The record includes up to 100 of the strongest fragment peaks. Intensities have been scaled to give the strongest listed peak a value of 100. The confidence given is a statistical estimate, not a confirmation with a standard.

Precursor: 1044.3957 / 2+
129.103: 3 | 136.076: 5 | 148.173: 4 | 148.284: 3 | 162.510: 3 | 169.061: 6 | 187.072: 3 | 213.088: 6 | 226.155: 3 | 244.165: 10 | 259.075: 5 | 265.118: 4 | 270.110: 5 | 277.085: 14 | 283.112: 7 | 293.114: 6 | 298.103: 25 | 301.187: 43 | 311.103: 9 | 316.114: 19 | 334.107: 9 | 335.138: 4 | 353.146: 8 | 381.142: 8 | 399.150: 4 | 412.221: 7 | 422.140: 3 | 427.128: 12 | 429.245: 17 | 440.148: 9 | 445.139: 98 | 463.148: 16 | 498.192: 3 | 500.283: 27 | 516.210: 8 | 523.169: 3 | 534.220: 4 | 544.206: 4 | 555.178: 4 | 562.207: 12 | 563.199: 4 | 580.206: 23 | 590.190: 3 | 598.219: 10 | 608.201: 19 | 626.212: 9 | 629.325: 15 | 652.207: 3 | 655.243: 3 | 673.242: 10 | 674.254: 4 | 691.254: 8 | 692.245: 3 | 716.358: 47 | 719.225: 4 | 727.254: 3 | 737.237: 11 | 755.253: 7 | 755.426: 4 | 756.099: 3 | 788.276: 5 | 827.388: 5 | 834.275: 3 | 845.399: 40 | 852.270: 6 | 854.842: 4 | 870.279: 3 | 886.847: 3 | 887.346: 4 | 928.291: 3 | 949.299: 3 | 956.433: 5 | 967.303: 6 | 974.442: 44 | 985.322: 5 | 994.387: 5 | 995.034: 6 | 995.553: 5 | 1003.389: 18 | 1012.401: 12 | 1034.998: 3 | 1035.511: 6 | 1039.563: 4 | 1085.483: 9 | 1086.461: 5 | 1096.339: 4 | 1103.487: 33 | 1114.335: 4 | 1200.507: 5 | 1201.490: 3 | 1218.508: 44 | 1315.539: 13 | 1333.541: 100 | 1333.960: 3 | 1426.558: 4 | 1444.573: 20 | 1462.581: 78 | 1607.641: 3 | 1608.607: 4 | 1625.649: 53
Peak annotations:
244.17 y2 +PK
301.19 y3 +G
429.25 y4 +Q
500.28 y5 +A
629.33 y6 +E
716.36 y7 +S
845.40 y8 +E
974.44 y9 +E
1103.49 y10 +E
1218.51 y11 +D
1333.54 y12 +D
1462.58 y13 +E
1625.65 y14 +Y
886.85 y15^2+ +M[+15.9949]
187.07 b2 +EG
316.11 b3 +E
463.15 b4 +M[+15.9949]
626.21 b5 +Y
755.25 b6 +E
870.28 b7 +D
129.10 y1-H2O
226.16 y2-H2O
412.22 y4-NH3
827.39 y8-H2O
956.43 y9-H2O
1085.48 y10-H2O
1086.46 y10-NH3
1200.51 y11-H2O
1201.49 y11-NH3
1315.54 y12-H2O
1444.57 y13-H2O
1607.64 y14-H2O
1608.61 y14-NH3
854.84 y15-CH4SO^2+
169.06 b2-H2O
298.10 b3-H2O
399.15 b4-CH4SO
445.14 b4-H2O
608.20 b5-H2O
691.25 b6-CH4SO
737.24 b6-H2O
852.27 b7-H2O
967.30 b8-H2O
1096.34 b9-H2O
598.22 a5
1012.40 precursor-CH4SO^2+
259.08 EM[+15.9949]-H2O internal
265.12 YE-CO internal
277.09 EM[+15.9949] internal
283.11 M[+15.9949]Y-CO internal
293.11 YE internal
311.10 M[+15.9949]Y internal
334.11 GEM[+15.9949] internal
422.14 EM[+15.9949]Y-H2O internal
440.15 EM[+15.9949]Y internal
523.17 YEDD internal
555.18 M[+15.9949]YED internal
136.08 Y immonium
887.35 y15^2+ M+1
Candidate: EGEM[+15.9949]YEDDEEESEAQGPK
Assignment confidence: 0.99
Elemental formula: C83H122N20O41S
Calculated mass: 2086.7797 Da
Backbone bonds with an ion: 15 of 17
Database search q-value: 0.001
Source protein: Tubulin beta-3 chain (TUBB3, Q13509)
Residues: 433-450
Taxon: Homo sapiens
Neutral mass: 2086.777 Da
Order not shown by the fragments: E1-G2, P17-K18

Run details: The study's record names Escherichia coli and Homo sapiens. The study asks whether proteasome-derived peptides act as antimicrobial defense peptides and how proteasome composition changes during bacterial infection. A549 lung epithelial cells were infected with Salmonella enterica for 1 or 4 hours in triplicate and analysed by whole-cell shotgun proteomics, peptidomics of proteasome-derived peptides (MAPP) and proteasome pull-down proteomics. The samples were not digested with a protease. Instrument: Orbitrap Exploris 480 (fragmentation by HCD).